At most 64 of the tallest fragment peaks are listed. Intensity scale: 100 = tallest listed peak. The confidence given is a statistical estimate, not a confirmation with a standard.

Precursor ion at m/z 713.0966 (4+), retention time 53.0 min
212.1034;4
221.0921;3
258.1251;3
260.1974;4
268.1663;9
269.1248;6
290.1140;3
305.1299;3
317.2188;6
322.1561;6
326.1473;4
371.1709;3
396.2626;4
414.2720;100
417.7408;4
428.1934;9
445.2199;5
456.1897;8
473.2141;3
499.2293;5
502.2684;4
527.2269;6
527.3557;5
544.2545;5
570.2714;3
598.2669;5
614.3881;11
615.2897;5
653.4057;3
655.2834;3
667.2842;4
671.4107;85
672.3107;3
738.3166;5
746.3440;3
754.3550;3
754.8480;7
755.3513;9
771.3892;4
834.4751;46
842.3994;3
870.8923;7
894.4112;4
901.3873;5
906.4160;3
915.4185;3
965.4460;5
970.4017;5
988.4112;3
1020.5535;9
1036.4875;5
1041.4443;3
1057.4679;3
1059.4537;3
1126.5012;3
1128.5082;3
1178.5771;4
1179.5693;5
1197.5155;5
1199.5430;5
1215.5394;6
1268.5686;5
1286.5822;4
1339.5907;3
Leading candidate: GPNGFAAGVAAQHSQDYSAWYGSIPGLK
Confidence: 99%
Modified residues: none
Molecular formula: C129H185N35O39
Explained intensity: 76%
Fragment annotation:
m/z 212.1034: PN internal
m/z 221.0921: YG internal
m/z 258.1251: AW internal
m/z 260.1974: y2
m/z 268.1663: IPG internal
m/z 269.1248: b3
m/z 317.2188: y3
m/z 326.1473: b4
m/z 396.2626: y4-H2O
m/z 414.2720: y4
m/z 417.7408: y8^2
m/z 445.2199: a5
m/z 456.1897: b5-NH3
m/z 473.2141: b5
m/z 502.2684: y9-NH3^2
m/z 527.2269: b6-NH3
m/z 527.3557: y5
m/z 544.2545: b6
m/z 598.2669: b7-NH3
m/z 614.3881: y6
m/z 615.2897: b7
m/z 653.4057: y7-H2O
m/z 655.2834: b8-NH3
m/z 671.4107: y7
m/z 672.3107: b8
m/z 754.3550: b9-NH3
m/z 754.8480: b16^2
m/z 755.3513: b16^2 isotope
m/z 834.4751: y8
m/z 870.8923: b18-H2O^2
m/z 906.4160: b19-H2O^2
m/z 915.4185: b19^2
m/z 1020.5535: y9
m/z 1178.5771: b13
m/z 1286.5822: b26-H2O^2

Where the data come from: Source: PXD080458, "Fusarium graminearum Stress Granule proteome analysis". The sample was sourced from Fusarium graminearum. Sample conditions: extract: stress granule-enriched fraction. Proteins were digested with trypsin. Run on Q Exactive.